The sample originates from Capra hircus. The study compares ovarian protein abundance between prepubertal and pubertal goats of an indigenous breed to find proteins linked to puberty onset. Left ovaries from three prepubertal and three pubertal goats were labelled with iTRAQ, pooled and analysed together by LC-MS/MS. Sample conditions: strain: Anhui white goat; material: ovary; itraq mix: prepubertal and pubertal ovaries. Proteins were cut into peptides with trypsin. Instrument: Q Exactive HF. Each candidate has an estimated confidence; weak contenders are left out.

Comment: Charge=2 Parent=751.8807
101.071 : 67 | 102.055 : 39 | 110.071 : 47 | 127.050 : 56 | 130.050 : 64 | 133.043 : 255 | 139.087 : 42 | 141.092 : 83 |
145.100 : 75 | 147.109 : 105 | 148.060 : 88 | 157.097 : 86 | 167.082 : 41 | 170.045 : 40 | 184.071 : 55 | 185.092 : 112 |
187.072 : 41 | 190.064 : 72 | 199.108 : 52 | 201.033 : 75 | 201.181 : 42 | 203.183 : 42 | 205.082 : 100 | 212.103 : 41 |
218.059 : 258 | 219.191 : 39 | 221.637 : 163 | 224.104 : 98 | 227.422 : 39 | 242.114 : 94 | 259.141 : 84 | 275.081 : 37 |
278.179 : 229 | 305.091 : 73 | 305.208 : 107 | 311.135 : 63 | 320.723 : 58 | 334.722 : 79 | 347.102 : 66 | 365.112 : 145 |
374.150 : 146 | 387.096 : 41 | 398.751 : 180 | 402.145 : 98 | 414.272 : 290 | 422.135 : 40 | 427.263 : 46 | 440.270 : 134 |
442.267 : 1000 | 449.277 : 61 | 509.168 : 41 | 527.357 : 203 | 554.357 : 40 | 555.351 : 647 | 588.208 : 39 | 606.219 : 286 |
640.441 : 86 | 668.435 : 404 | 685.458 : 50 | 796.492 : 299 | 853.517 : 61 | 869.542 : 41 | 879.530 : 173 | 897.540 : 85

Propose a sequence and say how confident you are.
  [+304.2054]-HLIQTPSGC[+57.0215]GE (confidence 99%)

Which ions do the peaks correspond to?
442.27 b1+, 555.35 b2+, 668.44 b3+, 796.49 b4+, 414.27 a1+, 606.22 y6+, 218.06 internal GC[+57.0215], 133.04 imm. C(cam), 527.36 a2+, 879.53 b5-H2O+, 365.11 y3+, 440.27 b5-H2O++, 185.09 internal PS, 205.08 y2+, 224.10 internal PSG-H2O, 402.15 internal PSGC[+57.0215], 242.11 internal PSG, 148.06 y1+, 640.44 a3+, 157.10 internal PS-CO, 897.54 b5+, 305.09 internal SGC[+57.0215], 190.06 internal GC[+57.0215]-CO, 101.07 imm. Q, 347.10 y3-H2O+, 130.05 y1-H2O+, 449.28 b5++, 199.11 internal TP, 110.07 imm. H, 167.08 internal PS-H2O, 509.17 y5+, 187.07 y2-H2O+, 422.14 y4+, 102.06 imm. E, 588.21 y6-H2O+, 275.08 internal GC[+57.0215]G

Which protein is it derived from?
Complement C3 (C3, Q2UVX4, Bos taurus), residues 1001 to 1011; the same sequence is also encoded elsewhere (other genes: 12).

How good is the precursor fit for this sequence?
Theoretical m/z 751.8824; mass error -2.2 ppm.